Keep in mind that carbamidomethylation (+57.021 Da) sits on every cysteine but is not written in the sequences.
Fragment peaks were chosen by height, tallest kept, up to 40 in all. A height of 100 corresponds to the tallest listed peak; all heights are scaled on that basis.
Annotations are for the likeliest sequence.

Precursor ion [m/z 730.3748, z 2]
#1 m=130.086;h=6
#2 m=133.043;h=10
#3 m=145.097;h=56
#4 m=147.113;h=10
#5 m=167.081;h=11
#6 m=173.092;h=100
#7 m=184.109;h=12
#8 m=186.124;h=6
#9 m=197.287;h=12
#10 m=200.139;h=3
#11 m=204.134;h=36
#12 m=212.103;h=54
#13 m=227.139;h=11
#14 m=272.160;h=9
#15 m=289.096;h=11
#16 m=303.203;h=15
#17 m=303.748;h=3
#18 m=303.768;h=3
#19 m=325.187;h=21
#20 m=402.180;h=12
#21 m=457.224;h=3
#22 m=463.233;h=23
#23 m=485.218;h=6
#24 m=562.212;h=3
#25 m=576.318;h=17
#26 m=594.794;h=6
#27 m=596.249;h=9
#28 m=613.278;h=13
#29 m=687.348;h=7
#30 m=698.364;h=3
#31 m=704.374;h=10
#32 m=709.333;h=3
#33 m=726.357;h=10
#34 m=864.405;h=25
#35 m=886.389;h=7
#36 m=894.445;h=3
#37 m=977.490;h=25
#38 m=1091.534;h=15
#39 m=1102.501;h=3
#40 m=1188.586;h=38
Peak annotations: 147.113 -> y1 +K | 204.134 -> y2 +G | 303.203 -> y3 +V | 463.233 -> y4 +C | 576.318 -> y5 +L | 704.374 -> y6 +Q | 864.405 -> y7 +C | 977.490 -> y8 +L | 1091.534 -> y9 +N | 1188.586 -> y10 +P | 594.794 -> y10(2+) | 173.092 -> b2 +TA | 272.160 -> b3 +V | 130.086 -> y1-17 | 186.124 -> y2-18 | 687.348 -> y6-17 | 145.097 -> a2 | 184.109 -> int. PN-28 | 212.103 -> int. PN | 289.096 -> int. CQ | 325.187 -> int. PNL | 402.180 -> int. LCQ | 485.218 -> int. PNLC | 562.212 -> int. CQLC | 613.278 -> int. PNLCQ | 726.357 -> int. PNLCQL | 133.043 -> C(cam) immonium
What it could be: {"TAVPNLCQLCVGK": "confident, 99%"}
Chemical formula: C61H106N18O19S2; Theoretical neutral mass: 1458.7323 Da; Error: +1.9 ppm; Matched intensity: 88%; Neutral mass: 1458.735 Da

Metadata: Sampled organism(s): Equus caballus. enzyme=trypsin. MS/MS acquired on Q Exactive HF.